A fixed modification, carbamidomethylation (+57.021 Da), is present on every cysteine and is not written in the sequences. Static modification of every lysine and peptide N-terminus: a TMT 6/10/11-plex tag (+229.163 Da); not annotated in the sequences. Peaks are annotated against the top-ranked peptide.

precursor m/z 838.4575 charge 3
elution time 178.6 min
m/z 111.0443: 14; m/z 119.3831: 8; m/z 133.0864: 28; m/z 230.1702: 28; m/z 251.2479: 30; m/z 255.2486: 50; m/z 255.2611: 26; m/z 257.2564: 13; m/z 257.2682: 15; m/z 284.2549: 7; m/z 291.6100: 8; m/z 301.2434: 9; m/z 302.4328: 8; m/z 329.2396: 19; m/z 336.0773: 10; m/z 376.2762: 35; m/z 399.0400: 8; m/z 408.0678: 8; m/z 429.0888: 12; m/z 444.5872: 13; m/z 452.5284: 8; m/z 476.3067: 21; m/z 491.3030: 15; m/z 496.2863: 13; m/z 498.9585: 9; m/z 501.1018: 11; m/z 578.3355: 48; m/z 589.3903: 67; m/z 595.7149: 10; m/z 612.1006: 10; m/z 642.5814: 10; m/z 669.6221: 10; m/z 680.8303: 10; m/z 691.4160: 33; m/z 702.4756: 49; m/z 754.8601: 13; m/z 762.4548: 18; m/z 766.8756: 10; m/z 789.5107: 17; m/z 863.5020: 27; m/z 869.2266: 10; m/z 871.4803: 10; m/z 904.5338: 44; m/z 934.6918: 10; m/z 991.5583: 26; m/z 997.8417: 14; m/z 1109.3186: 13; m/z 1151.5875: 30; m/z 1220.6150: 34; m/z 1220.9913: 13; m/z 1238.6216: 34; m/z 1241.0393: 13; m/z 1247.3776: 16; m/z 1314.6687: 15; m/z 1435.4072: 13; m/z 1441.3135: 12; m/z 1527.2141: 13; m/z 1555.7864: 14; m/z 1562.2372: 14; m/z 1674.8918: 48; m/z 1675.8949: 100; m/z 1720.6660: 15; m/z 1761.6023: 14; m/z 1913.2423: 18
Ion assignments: y1 376.2762; y2 491.3030; y3 578.3355; y4 691.4160; y5 762.4548; y6 863.5020; b1 329.2396; b2 476.3067; b3 589.3903; b4 702.4756; b5 789.5107; b6 904.5338; b7 991.5583; b8 1151.5875; b9 1238.6216; b9-H2O 1220.6150; a1 301.2434; tag ion 230.1702
Matches:
1) VFLLSDSCSIEGITALSDK | 0.99
Bonds covered: 15 of 18
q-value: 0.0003
Taxon: Cyprinodon variegatus

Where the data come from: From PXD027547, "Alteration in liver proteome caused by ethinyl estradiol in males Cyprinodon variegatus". Organism: Cyprinodon variegatus. Conditions of this sample: run type: fraction series; material: liver; sex: male; TMT mix: 5 ethinyl estradiol 100 ng/L pools and 5 solvent control (DMSO) pools; time: 7 days exposure. The peptides come from proteins digested with trypsin. Run on LTQ Orbitrap Elite.